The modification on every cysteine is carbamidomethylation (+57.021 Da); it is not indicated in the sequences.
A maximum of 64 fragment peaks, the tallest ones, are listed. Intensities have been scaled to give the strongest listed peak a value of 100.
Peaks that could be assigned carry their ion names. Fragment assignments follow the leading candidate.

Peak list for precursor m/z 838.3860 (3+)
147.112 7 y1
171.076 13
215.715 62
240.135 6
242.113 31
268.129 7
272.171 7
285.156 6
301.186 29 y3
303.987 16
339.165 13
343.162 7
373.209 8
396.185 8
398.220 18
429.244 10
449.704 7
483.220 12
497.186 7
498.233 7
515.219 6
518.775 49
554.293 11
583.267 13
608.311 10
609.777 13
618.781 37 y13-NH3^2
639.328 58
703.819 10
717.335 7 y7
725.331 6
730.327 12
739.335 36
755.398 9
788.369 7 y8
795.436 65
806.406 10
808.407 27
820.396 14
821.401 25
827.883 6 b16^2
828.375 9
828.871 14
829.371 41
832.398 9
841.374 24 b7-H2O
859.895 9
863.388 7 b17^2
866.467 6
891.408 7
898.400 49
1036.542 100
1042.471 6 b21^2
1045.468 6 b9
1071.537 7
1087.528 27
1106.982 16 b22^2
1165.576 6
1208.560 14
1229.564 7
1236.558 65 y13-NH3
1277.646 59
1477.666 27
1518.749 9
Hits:
1. LEERSEDSVAGSGAEHAASEAEPGK - 90%
Mods: none
Chemical formula: C101H161N31O44
Matched intensity: 17%
Cleavages seen: 7 of 24
Species: Bos taurus
Observed mass: 2512.136 Da
Order not shown by the fragments: L1-V9, A10-H16, S19-A21, P23-G24

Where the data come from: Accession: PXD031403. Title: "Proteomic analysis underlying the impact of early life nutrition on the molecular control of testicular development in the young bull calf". The sample was sourced from Bos taurus. Experimental condition: material: testes parenchyma. Proteins were proteolysed with trypsin. Instrument = Q Exactive; fragmentation = HCD.